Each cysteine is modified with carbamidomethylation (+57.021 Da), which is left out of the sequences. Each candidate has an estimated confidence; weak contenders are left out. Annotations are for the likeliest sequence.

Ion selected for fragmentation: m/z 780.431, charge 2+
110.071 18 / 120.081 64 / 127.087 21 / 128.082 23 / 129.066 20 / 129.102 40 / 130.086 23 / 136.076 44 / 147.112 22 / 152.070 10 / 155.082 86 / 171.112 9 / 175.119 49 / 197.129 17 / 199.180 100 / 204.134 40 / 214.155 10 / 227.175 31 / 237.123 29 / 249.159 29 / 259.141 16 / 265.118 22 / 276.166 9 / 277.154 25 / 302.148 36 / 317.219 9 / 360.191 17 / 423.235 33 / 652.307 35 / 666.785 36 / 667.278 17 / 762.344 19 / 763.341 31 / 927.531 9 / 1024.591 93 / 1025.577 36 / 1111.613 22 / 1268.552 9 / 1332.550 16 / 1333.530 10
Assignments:
mz,ion
136.076,immonium Y
175.119,y1
249.159,a2
259.141,b2-H2O
277.154,b2
360.191,b3-H2O
927.531,y9
1024.591,y10
1111.613,y11
ID: LYTASPGLVNGLQAR (prob. 90%)
PTMs: none; Chemical formula: C69H114N20O21; Calculated mass: 1558.8467 Da; Share of listed intensity explained: 26%; Backbone bonds with an ion: 5 of 14; Precursor neutral mass: 1558.847 Da

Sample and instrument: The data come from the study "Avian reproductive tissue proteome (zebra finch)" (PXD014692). Sample organism: Taeniopygia guttata. Gonads dounced in RIPA buffer, 150 µg protein run on NuPAGE gel, 4 molecular-weight fractions per sample, in-gel trypsin digestion, StageTip desalting; EASY-nLC 1200 C18 215-min gradient, Q Exactive HF Top20 DDA, MaxQuant LFQ. Digestion was done with trypsin. Fragmentation was done with HCD.